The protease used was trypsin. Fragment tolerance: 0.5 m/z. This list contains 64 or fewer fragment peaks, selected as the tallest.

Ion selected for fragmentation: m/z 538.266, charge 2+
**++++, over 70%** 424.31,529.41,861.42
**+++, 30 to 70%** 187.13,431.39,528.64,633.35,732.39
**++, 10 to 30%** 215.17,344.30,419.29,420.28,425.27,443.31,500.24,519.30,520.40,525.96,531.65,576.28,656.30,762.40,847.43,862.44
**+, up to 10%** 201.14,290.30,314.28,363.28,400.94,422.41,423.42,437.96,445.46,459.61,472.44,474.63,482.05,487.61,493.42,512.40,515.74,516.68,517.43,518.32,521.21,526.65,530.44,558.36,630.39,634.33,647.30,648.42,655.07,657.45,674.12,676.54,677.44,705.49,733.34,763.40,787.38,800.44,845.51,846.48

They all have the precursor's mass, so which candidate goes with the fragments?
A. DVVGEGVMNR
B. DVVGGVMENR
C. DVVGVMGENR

Option A.

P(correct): 0.85
Other possibilities: DVVEGGVMNR 0.05; TLEVDVEDR 0.05
Fragment ions under the best match:
m/z 187.13: a2
m/z 215.17: b2
m/z 314.28: b3
m/z 344.30: y6-H2O^2
m/z 420.28: y3
m/z 431.39: y8^2
m/z 500.24: b5
m/z 519.30: y4
m/z 529.41: prec-H2O^2
m/z 576.28: y5
m/z 656.30: b7
m/z 705.49: y6
m/z 762.40: y7
m/z 763.40: y7 isotope
m/z 787.38: b8
m/z 861.42: y8
m/z 862.44: y8 isotope